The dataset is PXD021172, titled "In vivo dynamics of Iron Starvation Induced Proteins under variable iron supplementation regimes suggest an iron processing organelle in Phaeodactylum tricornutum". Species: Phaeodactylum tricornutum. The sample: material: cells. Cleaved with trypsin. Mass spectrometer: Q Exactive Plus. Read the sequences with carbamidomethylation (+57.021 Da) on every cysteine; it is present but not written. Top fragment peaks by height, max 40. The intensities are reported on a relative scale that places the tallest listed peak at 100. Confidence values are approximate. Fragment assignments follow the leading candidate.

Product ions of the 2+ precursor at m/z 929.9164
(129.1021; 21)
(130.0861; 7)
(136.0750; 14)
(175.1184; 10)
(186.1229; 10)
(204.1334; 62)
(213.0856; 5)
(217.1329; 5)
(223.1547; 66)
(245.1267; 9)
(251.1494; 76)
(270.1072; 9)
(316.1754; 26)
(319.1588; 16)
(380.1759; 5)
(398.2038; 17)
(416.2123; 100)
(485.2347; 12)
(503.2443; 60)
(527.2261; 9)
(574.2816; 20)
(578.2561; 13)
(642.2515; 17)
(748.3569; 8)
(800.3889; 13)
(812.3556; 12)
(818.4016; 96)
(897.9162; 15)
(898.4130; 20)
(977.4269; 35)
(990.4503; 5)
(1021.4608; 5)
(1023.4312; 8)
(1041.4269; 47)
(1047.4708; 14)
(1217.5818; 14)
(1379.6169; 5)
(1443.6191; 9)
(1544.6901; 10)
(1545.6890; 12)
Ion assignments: 129.10 = y(1)-H2O; 130.09 = y(1)-NH3; 186.12 = y(2)-H2O; 204.13 = y(2); 213.09 = internal DP; 217.13 = internal PF-CO; 223.15 = a(2); 245.13 = internal PF; 251.15 = b(2); 270.11 = internal GDP; 319.16 = y(3); 380.18 = b(3)-H2O; 398.20 = y(4)-H2O; 416.21 = y(4); 485.23 = y(5)-H2O; 503.24 = y(5); 527.23 = b(4); 574.28 = y(6); 578.26 = b(5)-CH4SO; 642.25 = b(5); 748.36 = b(7)-CH4SO; 800.39 = y(8)-H2O; 812.36 = b(7); 818.40 = y(8); 897.92 = precursor-CH4SO++; 898.41 = precursor-CH4SO++ isotope; 977.43 = b(10)-CH4SO; 990.45 = y(10); 1041.43 = b(10); 1047.47 = y(11); 1217.58 = y(13); 1379.62 = b(14)-CH4SO; 1443.62 = b(14); 1544.69 = y(16)-CH4SO; 1545.69 = y(16)-CH4SO isotope
First choice: HLM[+15.9949]EDGLGGDPFASPDGK
Est. probability: 99%
Modified residues: oxidation on M3; Formula: C79H119N21O29S; Explained intensity: 93%; Protein's organism: Phaeodactylum tricornutum; Precursor neutral mass: 1857.818 Da